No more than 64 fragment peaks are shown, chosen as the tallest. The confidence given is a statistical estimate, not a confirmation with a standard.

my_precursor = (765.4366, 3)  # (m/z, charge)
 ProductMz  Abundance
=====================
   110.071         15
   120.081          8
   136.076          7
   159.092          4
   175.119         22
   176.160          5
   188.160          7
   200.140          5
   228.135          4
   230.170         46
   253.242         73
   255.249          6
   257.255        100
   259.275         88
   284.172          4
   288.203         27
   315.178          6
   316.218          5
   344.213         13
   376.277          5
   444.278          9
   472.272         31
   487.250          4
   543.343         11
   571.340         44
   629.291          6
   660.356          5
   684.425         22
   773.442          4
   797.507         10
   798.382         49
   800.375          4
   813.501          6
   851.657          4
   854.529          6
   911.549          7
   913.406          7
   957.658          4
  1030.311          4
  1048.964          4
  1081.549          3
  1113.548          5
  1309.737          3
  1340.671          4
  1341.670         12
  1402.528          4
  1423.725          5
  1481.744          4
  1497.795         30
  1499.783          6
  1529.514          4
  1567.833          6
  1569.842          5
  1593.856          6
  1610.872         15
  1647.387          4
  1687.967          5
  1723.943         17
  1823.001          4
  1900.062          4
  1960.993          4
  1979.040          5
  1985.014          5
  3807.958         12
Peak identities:
175.119: y1 +R
288.203: y2 +I
798.382: y6
913.406: y7 +D
1497.795: y11
1610.872: y12 +L
344.213: b1 +[TMT6plex]-N
472.272: b2 +Q
571.340: b3 +V
684.425: b4 +I
797.507: b5 +L
854.529: b6 +G
911.549: b7 +G
487.250: y4-NH3
1593.856: y12-NH3
316.218: a1
444.278: a2
543.343: a3
200.140: internal-QV-CO
228.135: internal-QV
136.076: immonium Y
230.170: tag ion
Proposed sequence: [TMT6plex]-NQVILGGIK[TMT6plex]DYMSEIR 0.99
Mods: a TMT 6/10/11-plex tag on the N-terminus and a TMT 6/10/11-plex tag on K9
Chemical formula: C96[13C]8H174N24[15N]2O29S
Monoisotopic mass: 2293.2870 Da
Precursor mass error: +0.4 ppm
Bond coverage: 11 of 15
Observed mass: 2293.288 Da
Stretches of unproven order: I8-K9, Y11-E14

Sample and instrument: The sample was prepared from Mytilus galloprovincialis. Recorded for this sample: run type: fraction series; material: gills; mixed conditions: control, solvent control (acetone) and TDCPP 10 µg/L at 7 and 28 days; extract: high pH reversed-phase peptide fraction; fraction: fraction 7. Protease used: trypsin. Instrument = LTQ Orbitrap Elite.